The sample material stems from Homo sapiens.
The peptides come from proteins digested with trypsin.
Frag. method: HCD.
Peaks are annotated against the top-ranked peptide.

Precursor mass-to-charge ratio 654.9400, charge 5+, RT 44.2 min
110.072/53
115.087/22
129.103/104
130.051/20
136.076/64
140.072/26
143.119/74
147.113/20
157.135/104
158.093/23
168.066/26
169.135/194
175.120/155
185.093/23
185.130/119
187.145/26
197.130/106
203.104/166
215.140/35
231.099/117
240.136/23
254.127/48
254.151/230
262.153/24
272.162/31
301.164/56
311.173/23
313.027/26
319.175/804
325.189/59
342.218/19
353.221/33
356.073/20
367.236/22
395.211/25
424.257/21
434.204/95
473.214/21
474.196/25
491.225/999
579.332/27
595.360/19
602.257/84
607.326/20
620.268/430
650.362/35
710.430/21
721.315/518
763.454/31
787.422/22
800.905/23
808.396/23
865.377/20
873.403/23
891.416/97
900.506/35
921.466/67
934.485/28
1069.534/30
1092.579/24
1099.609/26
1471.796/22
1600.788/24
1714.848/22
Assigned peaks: 175.120 (y(1) +R), 262.153 (y(2) +S), 319.175 (y(3) +G), 434.204 (y(4) +D), 491.225 (y(5) +G), 620.268 (y(6) +E), 721.315 (y(7) +T), 891.416 (y(9) +GI), 1092.579 (b(20)^2+), 158.093 (y(1)-NH3), 301.164 (y(3)-H2O), 473.214 (y(5)-H2O), 474.196 (y(5)-NH3), 602.257 (y(6)-H2O), 1069.534 (y(11)-H2O), 169.135 (int(VP-CO)), 185.093 (int(SP)), 187.145 (int(IT-CO)), 197.130 (int(VP)), 203.104 (int(TE-CO)), 215.140 (int(IT)), 231.099 (int(TE)), 254.151 (int(PVG)), 272.162 (int(GIT)), 311.173 (int(NVP)), 353.221 (int(VPVG)), 367.236 (int(PVGI))
Peptide candidates:
1) [+42.0106]-GARSPEDGPSARQPLPRRNVPVGITEGDGSR (confidence 90%)
Mods: acetylation on the N-terminus
Monoisotopic mass: 3269.6613 Da
Precursor mass error: +0.7 ppm
Matched intensity: 76%
Order not shown by the fragments: G1-V20, P21-V22, G23-I24